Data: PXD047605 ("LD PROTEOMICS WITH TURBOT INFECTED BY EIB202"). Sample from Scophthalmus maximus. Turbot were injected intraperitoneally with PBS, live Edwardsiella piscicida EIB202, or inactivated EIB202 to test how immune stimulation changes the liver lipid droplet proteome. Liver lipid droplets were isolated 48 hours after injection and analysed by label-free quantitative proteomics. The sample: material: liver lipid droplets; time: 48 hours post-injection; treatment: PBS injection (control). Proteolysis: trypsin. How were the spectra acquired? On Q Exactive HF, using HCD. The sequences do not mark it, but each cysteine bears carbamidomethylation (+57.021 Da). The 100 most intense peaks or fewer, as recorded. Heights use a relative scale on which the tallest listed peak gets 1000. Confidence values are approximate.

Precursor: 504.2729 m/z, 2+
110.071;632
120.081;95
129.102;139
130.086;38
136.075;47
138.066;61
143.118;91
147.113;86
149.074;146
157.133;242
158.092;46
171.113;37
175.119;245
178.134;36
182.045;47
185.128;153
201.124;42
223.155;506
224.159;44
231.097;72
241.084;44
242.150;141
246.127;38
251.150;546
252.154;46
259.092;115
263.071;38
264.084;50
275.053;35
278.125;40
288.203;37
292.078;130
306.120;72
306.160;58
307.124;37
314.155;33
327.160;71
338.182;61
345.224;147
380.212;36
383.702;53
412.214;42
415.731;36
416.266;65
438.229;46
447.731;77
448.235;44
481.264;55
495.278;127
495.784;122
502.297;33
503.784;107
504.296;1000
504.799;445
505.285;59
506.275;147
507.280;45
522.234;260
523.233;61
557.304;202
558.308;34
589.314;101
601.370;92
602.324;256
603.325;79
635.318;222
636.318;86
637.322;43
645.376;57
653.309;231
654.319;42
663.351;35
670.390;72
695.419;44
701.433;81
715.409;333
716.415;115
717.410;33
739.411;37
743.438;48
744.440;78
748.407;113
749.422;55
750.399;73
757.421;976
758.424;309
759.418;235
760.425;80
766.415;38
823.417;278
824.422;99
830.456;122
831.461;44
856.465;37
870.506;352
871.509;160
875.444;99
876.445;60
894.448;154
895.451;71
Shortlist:
* IAGLM[Oxidation]AM[Oxidation]IR 99%
PTMs: oxidation on M5 and oxidation on M7; Theoretical neutral mass: 1006.5304 Da; Share of listed intensity explained: 22%
Ions assigned: 175.119 [y1] | 288.203 [y2] | 506.275 [y4] | 653.309 [y5] | 327.160 [y5 2+] | 383.702 [y6 2+] | 823.417 [y7] | 412.214 [y7 2+] | 894.448 [y8] | 447.731 [y8 2+] | 185.128 [b2] | 242.150 [b3] | 158.092 [y1-NH3] | 589.314 [y5-CH4SO] | 759.418 [y7-CH4SO] | 380.212 [y7-CH4SO 2+] | 830.456 [y8-CH4SO] | 415.731 [y8-CH4SO 2+] | 157.133 [a2] | 448.235 [y8 2+ M+1] | 507.280 [y4 M+1] | 760.425 [y7-CH4SO M+1] | 824.422 [y7 M+1] | 831.461 [y8-CH4SO M+1] | 895.451 [y8 M+1]